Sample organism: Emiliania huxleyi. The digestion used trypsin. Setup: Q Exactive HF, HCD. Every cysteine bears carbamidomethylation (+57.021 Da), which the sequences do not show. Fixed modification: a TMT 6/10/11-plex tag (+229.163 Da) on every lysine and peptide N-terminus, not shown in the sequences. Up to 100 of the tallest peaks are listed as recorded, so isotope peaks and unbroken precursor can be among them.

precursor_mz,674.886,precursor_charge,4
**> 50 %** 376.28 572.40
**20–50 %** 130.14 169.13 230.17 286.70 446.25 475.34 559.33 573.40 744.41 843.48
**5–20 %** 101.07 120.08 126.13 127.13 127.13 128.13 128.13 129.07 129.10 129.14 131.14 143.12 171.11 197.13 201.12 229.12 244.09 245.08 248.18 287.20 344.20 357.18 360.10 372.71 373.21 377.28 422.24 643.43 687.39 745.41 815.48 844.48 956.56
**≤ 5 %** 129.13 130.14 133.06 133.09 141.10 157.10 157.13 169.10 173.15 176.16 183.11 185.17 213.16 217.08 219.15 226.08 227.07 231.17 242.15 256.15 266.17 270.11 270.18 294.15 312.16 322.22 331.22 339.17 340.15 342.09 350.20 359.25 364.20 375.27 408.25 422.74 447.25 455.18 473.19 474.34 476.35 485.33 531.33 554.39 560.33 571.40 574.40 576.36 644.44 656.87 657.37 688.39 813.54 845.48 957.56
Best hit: TDIQGVIDQLDEDLVGLAPVK
How sure: near certain
Other contenders: none close
Modifications: only the fixed ones
Molecular formula: C114[13C]8H204N26[15N]2O39
Explained intensity: 86%
Bonds covered: 12 of 20
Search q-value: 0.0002
Source protein: CbbX (cbbx, Q4G379)
Position in protein: 12-32
Taxon: Emiliania huxleyi
Neutral mass: 2695.515 Da
Order not shown by the fragments: D8-V15, G16-L17
Explained peaks:
y3 572.40
y1 376.28
b2 446.25
y3++ 286.70
b5 744.41
cleaved tag 230.17
internal PV-CO 169.13
reporter 130.14
y2 475.34
b6 843.48
b3 559.33
y3 iso1 573.40
b4 687.39
reporter 129.14
reporter 128.13
y4 643.43
reporter 128.13
reporter 126.13
reporter 127.13
reporter 127.13
internal DI 229.12
internal GV-CO 129.10
b7 956.56
internal DQ 244.09
b6 iso1 844.48
b5 iso1 745.41
y1 iso1 377.28
internal DE 245.08
internal DED 360.10
internal GL-CO 143.12
internal DIQ 357.18
internal PV 197.13
y3++ iso1 287.20
reporter 131.14
a6 815.48
internal GL 171.11
internal DI-CO 201.12
imm(Q) 101.07
b2 iso1 447.25
y4 iso1 644.44
y6 813.54
internal LDED 473.19
internal AP-CO 141.10
internal DE-H2O 227.07
b3 iso1 560.33
internal VI-CO 185.17
internal AP 169.10
internal IQ 242.15
b4 iso1 688.39
b7 iso1 957.56
y2 iso1 476.35
internal DED-H2O 342.09
y1-NH3 359.25
internal GV 157.10
b1 331.22
y4++ 322.22
internal VI 213.16
b6 iso2 845.48
y3 iso2 574.40
internal GVI 270.18
cleaved tag iso1 231.17
reporter 130.14
internal DE-CO 217.08
y3-H2O 554.39
reporter 129.13
a3 531.33